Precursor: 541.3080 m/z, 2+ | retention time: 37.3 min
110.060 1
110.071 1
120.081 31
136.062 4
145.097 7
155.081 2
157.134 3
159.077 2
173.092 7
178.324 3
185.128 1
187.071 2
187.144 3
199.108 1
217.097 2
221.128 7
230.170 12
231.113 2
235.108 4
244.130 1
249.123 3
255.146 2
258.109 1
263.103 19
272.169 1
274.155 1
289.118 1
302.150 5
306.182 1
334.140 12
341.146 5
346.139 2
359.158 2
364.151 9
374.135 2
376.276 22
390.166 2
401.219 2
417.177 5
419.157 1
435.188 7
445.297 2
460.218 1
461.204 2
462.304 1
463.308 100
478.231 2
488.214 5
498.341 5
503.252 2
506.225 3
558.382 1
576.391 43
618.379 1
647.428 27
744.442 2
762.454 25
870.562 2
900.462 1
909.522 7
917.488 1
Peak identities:
ion	m/z
y(1)	376.28
y(2)	463.31
y(3)	576.39
y(4)	647.43
y(5)	762.45
y(6)	909.52
b(2)	173.09
b(4)	435.19
b(5)	506.23
y(2)-18	445.30
y(3)-18	558.38
y(5)-18	744.44
b(2)-18	155.08
b(3)-18	302.15
b(4)-18	417.18
b(5)-18	488.21
a(2)	145.10
a(5)	478.23
internal-AI-28	157.13
internal-DA-28	159.08
internal-AI	185.13
internal-DA	187.07
internal-TF-28	221.13
internal-TF-18	231.11
internal-FD-28	235.11
internal-TF	249.12
internal-FD	263.10
internal-FDA	334.14
internal-TFD-18	346.14
internal-TFD	364.15
Imm-F	120.08
whole tag	230.17
First choice: ATFDAISK(+229.16)
How sure: firm, 99%
Calculated monoisotopic mass: 1080.6018 Da
Matched intensity: 87%
Bond coverage: 6 of 7
Precursor neutral mass: 1080.601 Da

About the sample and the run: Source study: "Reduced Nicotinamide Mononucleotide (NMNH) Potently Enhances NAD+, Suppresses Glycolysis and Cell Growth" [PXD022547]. The sample material stems from Homo sapiens. Conditions of this sample: material: cultured cells. The proteins were cleaved with trypsin. Note that the data were acquired on Orbitrap Fusion Lumos with HCD fragmentation.